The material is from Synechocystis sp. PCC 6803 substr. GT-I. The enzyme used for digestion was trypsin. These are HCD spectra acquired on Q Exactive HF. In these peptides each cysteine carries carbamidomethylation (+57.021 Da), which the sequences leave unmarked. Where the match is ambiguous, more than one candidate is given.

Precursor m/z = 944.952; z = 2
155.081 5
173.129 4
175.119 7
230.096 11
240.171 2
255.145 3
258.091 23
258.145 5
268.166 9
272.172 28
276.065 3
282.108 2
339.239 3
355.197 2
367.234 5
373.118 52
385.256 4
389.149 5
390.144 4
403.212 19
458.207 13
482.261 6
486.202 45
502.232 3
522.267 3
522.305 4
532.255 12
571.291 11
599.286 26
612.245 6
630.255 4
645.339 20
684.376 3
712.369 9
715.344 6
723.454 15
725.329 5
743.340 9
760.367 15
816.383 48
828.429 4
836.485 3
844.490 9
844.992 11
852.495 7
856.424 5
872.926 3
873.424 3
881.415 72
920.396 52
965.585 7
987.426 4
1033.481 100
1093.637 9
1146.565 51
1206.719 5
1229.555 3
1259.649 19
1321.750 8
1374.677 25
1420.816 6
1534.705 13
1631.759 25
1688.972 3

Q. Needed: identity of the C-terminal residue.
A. Residue: arginine (R).

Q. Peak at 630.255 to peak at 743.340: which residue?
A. The observed gap, 113.085, agrees with the residue mass of leucine or isoleucine (L/I), 113.084.

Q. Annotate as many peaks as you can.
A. 175.119: y1 +R; 272.172: y2 +P; 403.212: y3 +M; 532.255: y4 +E; 645.339: y5 +I; 760.367: y6 +D; 920.396: y7 +C; 1033.481: y8 +L; 1146.565: y9 +I; 1259.649: y10 +L; 1374.677: y11 +D; 1534.705: y12 +C; 1631.759: y13 +P; 816.383: y13^2; 872.926: y14^2 +L; 258.145: b3 +SGL; 355.197: b4 +P; 630.255: b6 +CD; 743.340: b7 +L; 856.424: b8 +I; 255.145: y2-NH3; 612.245: b6-H2O; 725.329: b7-H2O; 715.344: a7; 828.429: a8; 230.096: internal PC-CO; 258.091: internal PC; 268.166: internal GLP; 276.065: internal CD; 373.118: internal PCD; 389.149: internal CDL; 486.202: internal LPCD; 502.232: internal CDLI; 599.286: internal PCDLI; 712.369: internal PCDLIL; 873.424: y14^2 isotope

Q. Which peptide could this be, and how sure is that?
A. SGLPCDLILCDIEMPR 0.99
Likely also present: TVPGIVDLQLEPQLPIR (2+, m/z 944.55): 385.256: y3; 723.454: y6; 852.495: y7; 965.585: y8; 1093.637: y9; 1206.719: y10; 1321.750: y11; 1420.816: y12